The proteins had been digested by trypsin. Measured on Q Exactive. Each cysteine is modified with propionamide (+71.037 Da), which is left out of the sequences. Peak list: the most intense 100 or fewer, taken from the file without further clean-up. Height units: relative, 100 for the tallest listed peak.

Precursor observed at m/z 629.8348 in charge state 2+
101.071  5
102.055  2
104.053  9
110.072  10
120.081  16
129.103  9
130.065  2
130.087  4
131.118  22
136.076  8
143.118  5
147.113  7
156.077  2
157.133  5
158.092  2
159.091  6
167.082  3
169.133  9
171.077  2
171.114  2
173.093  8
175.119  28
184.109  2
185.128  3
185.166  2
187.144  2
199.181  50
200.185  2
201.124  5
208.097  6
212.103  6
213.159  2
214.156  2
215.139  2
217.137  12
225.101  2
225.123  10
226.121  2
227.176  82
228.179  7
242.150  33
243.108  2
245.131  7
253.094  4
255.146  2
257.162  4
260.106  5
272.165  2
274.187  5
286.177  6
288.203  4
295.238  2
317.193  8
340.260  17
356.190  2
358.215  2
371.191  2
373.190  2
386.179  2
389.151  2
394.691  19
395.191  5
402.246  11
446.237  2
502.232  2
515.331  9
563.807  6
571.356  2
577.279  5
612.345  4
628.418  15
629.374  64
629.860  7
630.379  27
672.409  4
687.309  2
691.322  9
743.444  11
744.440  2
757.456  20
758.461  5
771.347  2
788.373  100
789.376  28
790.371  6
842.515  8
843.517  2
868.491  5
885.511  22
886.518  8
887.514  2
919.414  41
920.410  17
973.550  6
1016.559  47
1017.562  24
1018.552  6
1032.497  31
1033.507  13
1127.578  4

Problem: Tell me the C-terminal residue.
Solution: The residue is arginine (R).

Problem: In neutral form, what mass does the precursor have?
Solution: In daltons, 1257.655, from (m/z − 1.00728) × 2.

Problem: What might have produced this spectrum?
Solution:
- LLIMPNMEAAR: 99%

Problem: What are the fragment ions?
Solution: 175.12 y1, 317.19 y3, 446.24 y4, 577.28 y5, 691.32 y6, 788.37 y7, 394.69 y7++, 919.41 y8, 1032.50 y9, 227.18 b2, 340.26 b3, 158.09 y1-NH3, 771.35 y7-NH3, 386.18 y7-NH3++, 1127.58 y10-H2O, 199.18 a2, 184.11 internal-PN-CO, 212.10 internal-PN, 217.14 internal-IM-CO, 245.13 internal-IM, 358.22 internal-LIM, 102.06 imm. E, 104.05 imm. M, 200.19 a2 13C, 228.18 b2 13C, 395.19 y7++ 13C, 789.38 y7 13C, 920.41 y8 13C, 1033.51 y9 13C

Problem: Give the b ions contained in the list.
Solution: b2 and b3.

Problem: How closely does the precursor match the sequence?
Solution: Since the calculated m/z is 629.8360, the error works out to -1.8 ppm.